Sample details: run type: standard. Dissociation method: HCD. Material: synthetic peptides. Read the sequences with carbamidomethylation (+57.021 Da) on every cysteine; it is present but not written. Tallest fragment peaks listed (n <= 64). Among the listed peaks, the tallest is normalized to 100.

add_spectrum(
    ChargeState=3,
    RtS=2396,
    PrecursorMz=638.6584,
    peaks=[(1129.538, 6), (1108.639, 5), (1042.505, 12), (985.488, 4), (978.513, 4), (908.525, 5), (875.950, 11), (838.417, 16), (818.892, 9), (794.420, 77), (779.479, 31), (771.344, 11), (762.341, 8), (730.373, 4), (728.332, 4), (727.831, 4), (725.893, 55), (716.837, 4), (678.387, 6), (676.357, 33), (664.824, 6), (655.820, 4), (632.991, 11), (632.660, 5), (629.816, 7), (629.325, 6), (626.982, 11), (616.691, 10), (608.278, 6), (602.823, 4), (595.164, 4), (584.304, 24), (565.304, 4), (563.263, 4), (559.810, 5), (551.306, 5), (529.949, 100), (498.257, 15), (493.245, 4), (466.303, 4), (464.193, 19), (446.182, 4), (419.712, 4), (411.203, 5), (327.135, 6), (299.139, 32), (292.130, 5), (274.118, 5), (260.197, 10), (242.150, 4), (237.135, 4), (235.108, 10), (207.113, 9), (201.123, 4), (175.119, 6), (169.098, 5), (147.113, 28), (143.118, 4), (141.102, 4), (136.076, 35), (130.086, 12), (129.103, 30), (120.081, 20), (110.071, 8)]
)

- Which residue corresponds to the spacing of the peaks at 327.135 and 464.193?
  Taking the difference yields 137.058, in agreement with histidine (H), residue mass 137.059.

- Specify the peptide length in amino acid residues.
  Number of residues: 15.

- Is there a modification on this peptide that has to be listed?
  Nope.

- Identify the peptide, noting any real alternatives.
  YYHVFREGELCSLLK
Probability correct: 0.99

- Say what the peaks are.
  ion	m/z
y1 +K	147.113
y2 +L	260.197
y10²⁺	602.823
y11²⁺ +F	676.357
y12²⁺ +V	725.893
y13²⁺ +H	794.420
y13³⁺	529.949
y14²⁺ +Y	875.950
y14³⁺	584.304
b2 +YY	327.135
b3 +H	464.193
b4 +V	563.263
b11²⁺	727.831
b12²⁺ +S	771.344
y1-H2O	129.103
y1-NH3	130.086
b3-H2O	446.182
b12-H2O²⁺	762.341
b13-H2O²⁺	818.892
a2	299.139
precursor-H2O³⁺	632.660
SL internal	201.123
HV internal	237.135
immonium H	110.071
immonium F	120.081
immonium Y	136.076
precursor-H2O³⁺+i	632.991
b11²⁺+i	728.332